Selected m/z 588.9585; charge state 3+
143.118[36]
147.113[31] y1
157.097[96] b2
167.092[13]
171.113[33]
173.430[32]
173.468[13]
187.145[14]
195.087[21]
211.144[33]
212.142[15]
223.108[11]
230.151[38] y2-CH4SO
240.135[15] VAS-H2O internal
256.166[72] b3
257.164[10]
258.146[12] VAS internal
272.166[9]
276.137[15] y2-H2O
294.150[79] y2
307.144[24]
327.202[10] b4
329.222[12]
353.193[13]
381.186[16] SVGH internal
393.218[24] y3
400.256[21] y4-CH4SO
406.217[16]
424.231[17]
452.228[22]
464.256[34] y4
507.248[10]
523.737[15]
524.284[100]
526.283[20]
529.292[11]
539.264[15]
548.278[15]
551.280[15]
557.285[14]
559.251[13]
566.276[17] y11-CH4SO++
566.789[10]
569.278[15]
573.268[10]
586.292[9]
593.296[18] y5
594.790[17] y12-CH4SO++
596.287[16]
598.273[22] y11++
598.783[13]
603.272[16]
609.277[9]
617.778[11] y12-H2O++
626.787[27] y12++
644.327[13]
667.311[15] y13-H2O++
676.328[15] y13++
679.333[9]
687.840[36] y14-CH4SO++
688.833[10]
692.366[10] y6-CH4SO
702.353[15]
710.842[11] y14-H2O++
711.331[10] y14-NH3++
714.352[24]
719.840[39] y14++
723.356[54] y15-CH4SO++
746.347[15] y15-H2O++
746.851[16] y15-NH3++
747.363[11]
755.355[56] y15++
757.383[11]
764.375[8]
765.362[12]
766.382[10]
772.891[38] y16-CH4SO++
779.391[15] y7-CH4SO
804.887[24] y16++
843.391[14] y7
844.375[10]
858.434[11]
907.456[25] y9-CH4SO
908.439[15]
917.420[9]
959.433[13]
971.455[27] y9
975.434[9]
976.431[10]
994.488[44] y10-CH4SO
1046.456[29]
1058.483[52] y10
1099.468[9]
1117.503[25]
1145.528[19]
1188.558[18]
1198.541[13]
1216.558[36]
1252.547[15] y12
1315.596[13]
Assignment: GVVASVGHSGASYEAVM(+15.99)K [confident, 99%]
Mods: oxidation on M17; Molecular formula: C75H121N21O26S; Calculated monoisotopic mass: 1763.8512 Da; Intensity explained: 52%; Bond coverage: 14 of 17; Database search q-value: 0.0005; Taxon: Fusobacterium nucleatum; Order not fixed by the main ion series: G1-V2, G10-A11, S12-Y13

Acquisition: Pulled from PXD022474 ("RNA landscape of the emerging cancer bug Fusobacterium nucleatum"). Species: Fusobacterium nucleatum subsp. nucleatum ATCC 23726. Recorded for this sample: strain: ATCC 23726. The peptides come from proteins digested with trypsin. The mass spectrometer used was Orbitrap Fusion, with HCD as the fragmentation method.